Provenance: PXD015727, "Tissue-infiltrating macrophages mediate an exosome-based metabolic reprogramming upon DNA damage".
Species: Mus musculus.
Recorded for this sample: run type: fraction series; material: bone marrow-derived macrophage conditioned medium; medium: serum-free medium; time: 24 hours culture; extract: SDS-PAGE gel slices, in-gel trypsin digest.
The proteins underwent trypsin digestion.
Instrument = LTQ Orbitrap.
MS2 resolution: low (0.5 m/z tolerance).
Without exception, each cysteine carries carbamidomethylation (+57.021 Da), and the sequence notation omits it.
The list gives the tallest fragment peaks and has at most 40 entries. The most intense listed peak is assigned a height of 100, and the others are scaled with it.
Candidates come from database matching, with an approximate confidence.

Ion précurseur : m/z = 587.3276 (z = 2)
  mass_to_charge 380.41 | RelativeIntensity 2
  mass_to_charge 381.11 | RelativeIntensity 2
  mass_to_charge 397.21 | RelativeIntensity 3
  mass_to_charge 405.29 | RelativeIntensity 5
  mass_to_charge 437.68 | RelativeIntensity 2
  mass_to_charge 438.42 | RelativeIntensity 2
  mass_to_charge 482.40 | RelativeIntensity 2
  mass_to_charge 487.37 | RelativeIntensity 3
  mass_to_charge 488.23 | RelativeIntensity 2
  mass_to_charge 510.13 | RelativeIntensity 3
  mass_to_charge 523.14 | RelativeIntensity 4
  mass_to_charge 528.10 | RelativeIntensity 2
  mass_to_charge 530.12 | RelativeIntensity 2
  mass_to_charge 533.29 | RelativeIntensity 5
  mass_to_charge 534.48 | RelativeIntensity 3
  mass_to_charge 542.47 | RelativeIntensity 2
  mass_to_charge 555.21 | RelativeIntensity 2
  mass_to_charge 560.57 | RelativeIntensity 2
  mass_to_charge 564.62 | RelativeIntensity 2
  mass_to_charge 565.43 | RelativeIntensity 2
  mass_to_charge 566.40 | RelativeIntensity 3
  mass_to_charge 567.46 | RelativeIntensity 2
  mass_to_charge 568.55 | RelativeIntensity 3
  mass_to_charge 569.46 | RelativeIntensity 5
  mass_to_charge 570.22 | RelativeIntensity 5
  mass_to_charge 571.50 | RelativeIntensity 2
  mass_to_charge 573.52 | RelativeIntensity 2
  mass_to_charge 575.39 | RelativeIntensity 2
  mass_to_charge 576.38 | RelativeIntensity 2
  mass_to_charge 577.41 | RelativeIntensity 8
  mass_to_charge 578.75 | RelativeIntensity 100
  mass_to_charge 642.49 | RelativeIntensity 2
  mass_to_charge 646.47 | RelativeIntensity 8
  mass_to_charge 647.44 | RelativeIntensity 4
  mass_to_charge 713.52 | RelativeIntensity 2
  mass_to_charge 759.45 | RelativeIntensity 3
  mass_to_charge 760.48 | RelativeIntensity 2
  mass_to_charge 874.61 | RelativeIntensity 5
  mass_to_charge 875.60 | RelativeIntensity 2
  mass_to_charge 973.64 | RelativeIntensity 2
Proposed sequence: EAVDILKTER (99%)
PTMs: none | Elemental formula: C50H88N14O18 | Error: +0.5 ppm | Intensity explained: 66% | Cleavages seen: 6 of 9 | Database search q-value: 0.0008 | Source protein: Adenosine deaminase (Ada, P03958) | Protein's organism: Mus musculus
Explained peaks:
precursor-H2O++: 578.75
y5+: 646.47
y7+: 874.61
y3+: 405.29
y4+: 533.29
y5+ 13C: 647.44
y6+: 759.45
y8++: 487.37
b4-H2O+: 397.21
y6+ 13C: 760.48
y7+ 13C: 875.60